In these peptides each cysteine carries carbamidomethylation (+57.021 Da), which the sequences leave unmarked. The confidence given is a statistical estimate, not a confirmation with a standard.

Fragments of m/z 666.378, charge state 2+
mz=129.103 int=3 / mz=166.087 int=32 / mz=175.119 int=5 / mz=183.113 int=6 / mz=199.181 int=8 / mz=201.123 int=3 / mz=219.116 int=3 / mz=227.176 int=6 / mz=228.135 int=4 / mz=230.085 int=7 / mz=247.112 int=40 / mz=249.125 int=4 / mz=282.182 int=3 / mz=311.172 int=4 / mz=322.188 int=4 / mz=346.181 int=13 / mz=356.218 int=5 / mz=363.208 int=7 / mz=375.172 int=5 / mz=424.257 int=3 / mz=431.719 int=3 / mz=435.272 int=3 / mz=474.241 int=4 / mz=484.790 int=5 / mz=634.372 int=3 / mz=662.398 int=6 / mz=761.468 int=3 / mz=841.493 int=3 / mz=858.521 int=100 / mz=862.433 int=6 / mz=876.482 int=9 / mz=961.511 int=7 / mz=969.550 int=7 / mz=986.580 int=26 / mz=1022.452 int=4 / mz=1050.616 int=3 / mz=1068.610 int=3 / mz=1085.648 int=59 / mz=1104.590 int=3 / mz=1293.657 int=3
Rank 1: VM(ox)VQPVNLIFR (prob. 99%)
Elemental formula: C61H102N16O15S
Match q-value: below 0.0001
Protein: Probable small nuclear ribonucleoprotein E (snr-6, Q9XTU6)
Species: Caenorhabditis elegans
Order taken from the database: V1-M2, N7-L8
Fragment ions: 858.521 -> y7, 1085.648 -> y9, 247.112 -> b2, 986.580 -> y8, 346.181 -> b3, 199.181 -> int(LI-CO), 969.550 -> y8-NH3, 662.398 -> y5, 227.176 -> int(LI), 183.113 -> b2-CH4SO, 375.172 -> int(M(ox)VQ), 175.119 -> y1, 322.188 -> y2, 228.135 -> int(VQ), 474.241 -> b4, 311.172 -> int(PVN), 435.272 -> y3, 761.468 -> y6, 424.257 -> int(VQPV), 282.182 -> b3-CH4SO, 841.493 -> y7-NH3, 219.116 -> a2

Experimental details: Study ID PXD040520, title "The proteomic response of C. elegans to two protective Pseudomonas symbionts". Organism(s): Caenorhabditis elegans. Conditions of this sample: material: whole body; genotype: wild type; treatment: Escherichia coli OP50 (control); time: 12 h post L4 (young adult); medium: peptone-free medium plates. The digest was prepared with trypsin. Precursors were fragmented using HCD; instrument: Orbitrap Fusion Lumos.